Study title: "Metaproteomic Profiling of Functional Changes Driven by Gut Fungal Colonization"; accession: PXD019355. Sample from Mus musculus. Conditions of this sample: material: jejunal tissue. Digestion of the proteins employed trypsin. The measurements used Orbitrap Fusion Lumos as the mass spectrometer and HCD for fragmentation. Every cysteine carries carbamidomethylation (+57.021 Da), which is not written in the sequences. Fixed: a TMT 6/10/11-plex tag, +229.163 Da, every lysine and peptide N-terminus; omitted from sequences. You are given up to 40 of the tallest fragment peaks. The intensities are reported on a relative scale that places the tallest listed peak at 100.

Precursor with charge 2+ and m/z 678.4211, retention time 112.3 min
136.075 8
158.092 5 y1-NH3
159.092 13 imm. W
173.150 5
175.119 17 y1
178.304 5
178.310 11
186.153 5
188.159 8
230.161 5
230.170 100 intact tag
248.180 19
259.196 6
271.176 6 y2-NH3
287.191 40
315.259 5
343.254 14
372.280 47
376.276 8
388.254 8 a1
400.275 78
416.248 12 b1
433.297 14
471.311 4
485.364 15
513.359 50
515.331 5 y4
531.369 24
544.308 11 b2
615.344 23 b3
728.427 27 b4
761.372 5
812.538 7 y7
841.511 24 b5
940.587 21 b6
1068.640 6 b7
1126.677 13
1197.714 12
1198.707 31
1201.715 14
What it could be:
  WQALLVQIR - 99%
Elemental formula: C61[13C]4H107N16[15N]O14; Calculated mass: 1354.8288 Da; Precursor error: -0.8 ppm; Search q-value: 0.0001; Protein match: Cytoplasmic dynein 1 heavy chain 1 (Dync1h1, Q9JHU4); Taxon: Mus musculus; Precursor neutral mass: 1354.828 Da; Order not shown by the fragments: none